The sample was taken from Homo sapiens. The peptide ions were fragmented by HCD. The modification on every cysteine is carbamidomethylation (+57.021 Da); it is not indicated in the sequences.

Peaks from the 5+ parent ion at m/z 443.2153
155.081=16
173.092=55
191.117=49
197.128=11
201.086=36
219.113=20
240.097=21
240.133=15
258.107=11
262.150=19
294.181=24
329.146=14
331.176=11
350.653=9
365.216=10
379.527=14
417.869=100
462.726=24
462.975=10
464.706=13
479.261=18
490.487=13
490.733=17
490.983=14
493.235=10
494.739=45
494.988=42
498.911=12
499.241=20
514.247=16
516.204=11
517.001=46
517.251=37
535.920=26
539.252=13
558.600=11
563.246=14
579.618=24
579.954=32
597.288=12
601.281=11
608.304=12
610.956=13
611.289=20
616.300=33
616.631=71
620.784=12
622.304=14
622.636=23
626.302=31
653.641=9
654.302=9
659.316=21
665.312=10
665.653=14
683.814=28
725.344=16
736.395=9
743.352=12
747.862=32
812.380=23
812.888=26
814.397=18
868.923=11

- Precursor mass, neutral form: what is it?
  In daltons, 2211.040, from (m/z − 1.00728) × 5.

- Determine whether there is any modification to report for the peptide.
  Modifications to report: none.

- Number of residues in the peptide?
  Length: 18 residues.

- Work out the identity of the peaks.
  y2 +FK 294.181
y3 +A 365.216
y4 +N 479.261
y4++ 240.133
y5 +E 608.304
y6 +K 736.395
y8++ +ED 490.733
y9+++ +R 379.527
y10++ +D 626.302
y10+++ 417.869
y11++ +D 683.814
y12++ +K 747.862
y12+++ 498.911
y13++ +E 812.380
y14++ +I 868.923
y14+++ 579.618
y15+++ +Q 622.304
y16+++ +E 665.312
b2 +FA 219.113
a2 191.117
AEQ internal 329.146
DDRE internal 516.204
y12+++ isotope 499.241
y14+++ isotope 579.954
y15+++ isotope 622.636
y13++ isotope 812.888

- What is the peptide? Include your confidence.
  FAEQIEKDDREDKENAFK
Confidence: 99%

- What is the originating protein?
  DNA (cytosine-5)-methyltransferase 1 (DNMT1, P26358), residues 632 to 649.

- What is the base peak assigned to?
  What appears at m/z 417.869 is y10+++, namely the last 10 residues (DREDKENAFK), charge 3+.

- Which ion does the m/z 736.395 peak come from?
  m/z: 736.395 | Ion: y6 | Description: the last 6 residues (KENAFK), charge 1+

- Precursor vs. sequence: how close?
  Theoretical m/z 443.2162; mass error -1.9 ppm.